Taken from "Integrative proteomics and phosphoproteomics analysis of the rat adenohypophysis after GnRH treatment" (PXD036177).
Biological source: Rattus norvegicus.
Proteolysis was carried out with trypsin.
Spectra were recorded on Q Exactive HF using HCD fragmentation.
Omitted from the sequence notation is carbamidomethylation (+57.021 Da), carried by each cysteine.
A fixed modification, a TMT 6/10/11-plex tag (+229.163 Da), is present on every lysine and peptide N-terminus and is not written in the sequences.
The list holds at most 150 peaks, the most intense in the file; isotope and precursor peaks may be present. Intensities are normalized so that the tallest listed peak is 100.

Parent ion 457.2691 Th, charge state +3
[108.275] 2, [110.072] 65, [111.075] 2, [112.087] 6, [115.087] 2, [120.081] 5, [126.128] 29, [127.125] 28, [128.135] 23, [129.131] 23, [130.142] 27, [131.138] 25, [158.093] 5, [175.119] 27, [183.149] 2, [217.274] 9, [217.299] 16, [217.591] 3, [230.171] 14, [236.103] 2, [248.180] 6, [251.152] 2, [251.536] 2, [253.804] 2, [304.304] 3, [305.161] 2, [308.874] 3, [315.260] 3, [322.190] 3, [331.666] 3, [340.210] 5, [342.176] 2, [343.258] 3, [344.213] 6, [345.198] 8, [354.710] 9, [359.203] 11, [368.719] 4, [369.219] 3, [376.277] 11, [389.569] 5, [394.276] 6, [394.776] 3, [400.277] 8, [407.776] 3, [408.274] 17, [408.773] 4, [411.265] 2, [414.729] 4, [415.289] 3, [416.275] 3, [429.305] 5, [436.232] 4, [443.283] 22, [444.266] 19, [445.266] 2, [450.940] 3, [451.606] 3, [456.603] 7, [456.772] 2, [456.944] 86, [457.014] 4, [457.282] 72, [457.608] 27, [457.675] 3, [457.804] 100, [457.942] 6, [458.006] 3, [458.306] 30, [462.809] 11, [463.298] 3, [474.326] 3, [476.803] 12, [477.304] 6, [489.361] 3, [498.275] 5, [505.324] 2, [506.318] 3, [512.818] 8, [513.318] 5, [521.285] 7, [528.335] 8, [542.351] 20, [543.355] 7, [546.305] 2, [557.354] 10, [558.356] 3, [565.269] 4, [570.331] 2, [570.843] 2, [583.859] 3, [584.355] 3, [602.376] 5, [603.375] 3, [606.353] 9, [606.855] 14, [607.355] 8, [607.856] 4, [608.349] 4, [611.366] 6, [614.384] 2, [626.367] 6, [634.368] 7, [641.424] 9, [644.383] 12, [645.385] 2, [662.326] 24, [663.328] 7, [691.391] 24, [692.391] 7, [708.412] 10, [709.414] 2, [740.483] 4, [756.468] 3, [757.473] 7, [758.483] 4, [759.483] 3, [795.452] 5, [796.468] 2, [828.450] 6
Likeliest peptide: NVVHGLAQFR
How sure: 99%
Molecular formula: C59[13C]4H101N18[15N]O15; Theoretical neutral mass: 1368.7829 Da; Error: +1.9 ppm; Share of listed intensity explained: 34%; Cleavages seen: 8 of 9; Observed mass: 1368.785 Da; Residues whose order the peaks leave open: A7-Q8
Labelled peaks: 110.072 is Imm-H, 111.075 is Imm-H M+1, 112.087 is Imm-R-NH3, 120.081 is Imm-F, 126.128 is tag reporter, 127.125 is tag reporter, 128.135 is tag reporter, 129.131 is tag reporter, 130.142 is tag reporter, 131.138 is tag reporter, 158.093 is y1-NH3+, 175.119 is y1+, 230.171 is tag ion, 305.161 is y2-NH3+, 322.190 is y2+, 340.210 is b4++, 344.213 is b1+, 368.719 is b5++, 369.219 is b5++ M+1, 414.729 is y7++, 415.289 is a2+, 443.283 is b2+, 521.285 is y4+, 542.351 is b3+, 543.355 is b3+ M+1, 634.368 is y5+, 691.391 is y6+, 692.391 is y6+ M+1, 828.450 is y7+